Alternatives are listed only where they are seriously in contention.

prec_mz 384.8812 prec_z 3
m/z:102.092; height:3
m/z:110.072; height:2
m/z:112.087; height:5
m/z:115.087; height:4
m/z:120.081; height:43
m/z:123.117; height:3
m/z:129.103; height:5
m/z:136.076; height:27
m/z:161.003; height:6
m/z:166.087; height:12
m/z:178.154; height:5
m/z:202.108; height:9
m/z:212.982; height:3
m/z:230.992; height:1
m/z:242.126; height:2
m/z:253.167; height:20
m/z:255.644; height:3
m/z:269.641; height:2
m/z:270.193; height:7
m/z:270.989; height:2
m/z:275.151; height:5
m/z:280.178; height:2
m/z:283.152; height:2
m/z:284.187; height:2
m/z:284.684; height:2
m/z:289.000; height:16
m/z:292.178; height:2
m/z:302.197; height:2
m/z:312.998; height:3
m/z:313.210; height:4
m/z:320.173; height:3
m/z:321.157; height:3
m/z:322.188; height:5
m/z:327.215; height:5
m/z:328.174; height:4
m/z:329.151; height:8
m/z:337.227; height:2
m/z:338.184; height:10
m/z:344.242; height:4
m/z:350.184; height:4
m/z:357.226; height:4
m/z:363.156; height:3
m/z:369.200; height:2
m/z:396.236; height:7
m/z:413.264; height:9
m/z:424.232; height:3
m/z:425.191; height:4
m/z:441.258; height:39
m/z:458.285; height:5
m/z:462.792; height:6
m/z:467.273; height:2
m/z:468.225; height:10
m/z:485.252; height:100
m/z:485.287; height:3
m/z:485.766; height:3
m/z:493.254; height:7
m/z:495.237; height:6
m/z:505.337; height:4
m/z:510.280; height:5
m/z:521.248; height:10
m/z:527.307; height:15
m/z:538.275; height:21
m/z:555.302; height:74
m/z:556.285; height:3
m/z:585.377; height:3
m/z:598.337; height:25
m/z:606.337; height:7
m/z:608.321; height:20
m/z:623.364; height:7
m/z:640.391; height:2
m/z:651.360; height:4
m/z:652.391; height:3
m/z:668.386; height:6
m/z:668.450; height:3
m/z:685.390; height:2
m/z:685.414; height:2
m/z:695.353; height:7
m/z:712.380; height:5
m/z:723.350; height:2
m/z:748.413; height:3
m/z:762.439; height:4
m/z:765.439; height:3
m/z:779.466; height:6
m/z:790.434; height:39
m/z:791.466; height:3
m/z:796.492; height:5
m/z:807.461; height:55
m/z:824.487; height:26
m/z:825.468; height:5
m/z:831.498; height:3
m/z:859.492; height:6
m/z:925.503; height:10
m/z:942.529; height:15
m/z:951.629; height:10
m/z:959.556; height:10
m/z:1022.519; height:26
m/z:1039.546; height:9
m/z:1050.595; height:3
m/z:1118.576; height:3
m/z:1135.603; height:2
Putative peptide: IRGNNIRYF 0.99
Intensity explained: 62%
Cleavages seen: 8 of 8
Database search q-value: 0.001
Taxon: Homo sapiens
Precursor neutral mass: 1151.622 Da
Residues the ladder does not order: none
Fragment ions: 485.252 = y3; 555.302 = b5; 807.461 = b7-NH3; 120.081 = imm(F); 441.258 = b4; 136.076 = imm(Y); 1022.519 = y8-NH3; 824.487 = b7; 598.337 = y4; 538.275 = b5-NH3; 253.167 = b2-NH3; 527.307 = a5; 166.087 = y1; 468.225 = y3-NH3; 413.264 = a4; 1039.546 = y8; 329.151 = y2; 270.193 = b2; 695.353 = y5-NH3; 668.386 = b6; 327.215 = b3; 796.492 = a7; 112.087 = imm(R-NH3); 712.380 = y5; 651.360 = b6-NH3; 328.174 = RGN internal; 485.766 = b8-NH3^2+; 424.232 = b4-NH3; 320.173 = RY internal; 292.178 = RY-CO internal; 269.641 = b5-NH3^2+; 640.391 = a6

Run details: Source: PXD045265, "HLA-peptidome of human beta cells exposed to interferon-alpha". The sample analysed here came from Homo sapiens. HLA-I immunoprecipitation with W6/32 antibody, peptides eluted in 10% acetic acid, fractionated by RP-HPLC (odd/even pools), analysed on Ultimate 3000 RSLCnano with Fusion Lumos, C18 column, DDA, label-free. The sample: strain: ECN90 beta-cell line; material: pancreatic beta cells; treatment: interferon-alpha; fraction: even HPLC fractions pool. Protease treatment was omitted before the peptides were measured.